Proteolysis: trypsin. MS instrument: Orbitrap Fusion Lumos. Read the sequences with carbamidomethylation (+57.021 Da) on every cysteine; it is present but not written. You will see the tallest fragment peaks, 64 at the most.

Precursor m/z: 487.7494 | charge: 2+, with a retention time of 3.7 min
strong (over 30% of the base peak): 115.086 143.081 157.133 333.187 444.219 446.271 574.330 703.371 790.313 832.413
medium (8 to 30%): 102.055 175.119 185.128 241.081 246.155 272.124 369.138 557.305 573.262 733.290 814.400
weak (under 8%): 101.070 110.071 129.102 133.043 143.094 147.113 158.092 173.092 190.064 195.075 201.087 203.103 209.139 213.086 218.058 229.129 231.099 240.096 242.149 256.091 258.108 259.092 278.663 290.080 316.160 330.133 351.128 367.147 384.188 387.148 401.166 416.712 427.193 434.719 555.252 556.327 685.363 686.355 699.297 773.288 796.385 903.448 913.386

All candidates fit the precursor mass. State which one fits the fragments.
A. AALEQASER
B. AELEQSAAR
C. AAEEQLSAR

It's C: AAEEQLSAR.

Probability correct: 99%
Peaks accounted for: y(1) (175.12); y(2) (246.16); y(3) (333.19); y(4) (446.27); y(5) (574.33); y(6) (703.37); y(7) (832.41); y(7)²⁺ (416.71); y(8) (903.45); b(2) (143.08); b(3) (272.12); b(4) (401.17); y(1)-NH3 (158.09); y(2)-NH3 (229.13); y(3)-NH3 (316.16); y(5)-NH3 (557.31); y(5)-H2O²⁺ (278.66); y(6)-H2O (685.36); y(7)-H2O (814.40); a(2) (115.09); int(AE-CO) (173.09); int(AE) (201.09); int(EE-CO) (231.10); int(EQ-H2O) (240.10); int(EE-H2O) (241.08); int(QL) (242.15); int(EQ) (258.11); int(EE) (259.09); int(EEQ-H2O) (369.14); int(EEQ) (387.15); immonium Q (101.07); immonium E (102.06)